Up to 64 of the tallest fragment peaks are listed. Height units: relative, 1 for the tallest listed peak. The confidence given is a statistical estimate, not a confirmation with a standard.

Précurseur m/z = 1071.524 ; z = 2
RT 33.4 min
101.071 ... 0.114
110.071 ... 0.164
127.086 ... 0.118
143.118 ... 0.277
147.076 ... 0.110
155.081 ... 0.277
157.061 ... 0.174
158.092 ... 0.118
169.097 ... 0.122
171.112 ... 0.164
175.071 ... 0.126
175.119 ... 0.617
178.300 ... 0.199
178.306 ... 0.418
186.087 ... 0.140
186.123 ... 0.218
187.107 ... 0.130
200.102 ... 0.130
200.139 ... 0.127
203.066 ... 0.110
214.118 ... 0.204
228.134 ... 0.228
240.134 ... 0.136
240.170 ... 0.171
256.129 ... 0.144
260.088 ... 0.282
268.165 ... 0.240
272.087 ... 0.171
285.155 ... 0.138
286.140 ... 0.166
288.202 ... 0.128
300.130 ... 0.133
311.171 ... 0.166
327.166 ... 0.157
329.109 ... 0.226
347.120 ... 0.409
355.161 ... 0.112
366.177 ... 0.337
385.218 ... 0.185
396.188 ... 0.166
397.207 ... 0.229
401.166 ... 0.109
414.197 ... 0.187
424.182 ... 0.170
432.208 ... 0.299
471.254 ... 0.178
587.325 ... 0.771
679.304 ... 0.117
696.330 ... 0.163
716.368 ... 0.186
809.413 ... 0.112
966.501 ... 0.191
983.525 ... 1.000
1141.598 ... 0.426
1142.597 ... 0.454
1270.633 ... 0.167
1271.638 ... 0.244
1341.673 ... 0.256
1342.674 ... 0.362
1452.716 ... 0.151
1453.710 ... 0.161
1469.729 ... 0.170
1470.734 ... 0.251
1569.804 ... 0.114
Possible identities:
1. SSN(deam)GINVQAEGTPGIEGQNIR - almost certain
PTMs: deamidation on N3
Theoretical neutral mass: 2141.0349 Da
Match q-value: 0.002
Organism: Scylla paramamosain
Measured neutral mass: 2141.033 Da
Interpreted peaks:
101.071  imm(Q)
147.076  a2
157.061  b2-18
158.092  y1-17
175.071  b2
175.119  y1
256.129  int. GTP
260.088  int. SN(deam)G
268.165  int. PGI
272.087  b3-18
285.155  int. GIN
286.140  int. N(deam)GI
288.202  y2
300.130  int. GQN
329.109  b4-18
347.120  b4
385.218  y3-17
397.207  int. PGIE
587.325  y5
716.368  y6
966.501  y9-17
983.525  y9
1141.598  y11
1142.597  y11 13C
1270.633  y12
1271.638  y12 13C
1341.673  y13
1342.674  y13 13C
1452.716  y14-17
1453.710  y14-17 13C
1469.729  y14
1470.734  y14 13C

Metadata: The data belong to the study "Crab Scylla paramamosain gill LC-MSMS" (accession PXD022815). The biological material was derived from Scylla paramamosain. The sample was digested using trypsin. Instrument and fragmentation method: Orbitrap Fusion Lumos, HCD.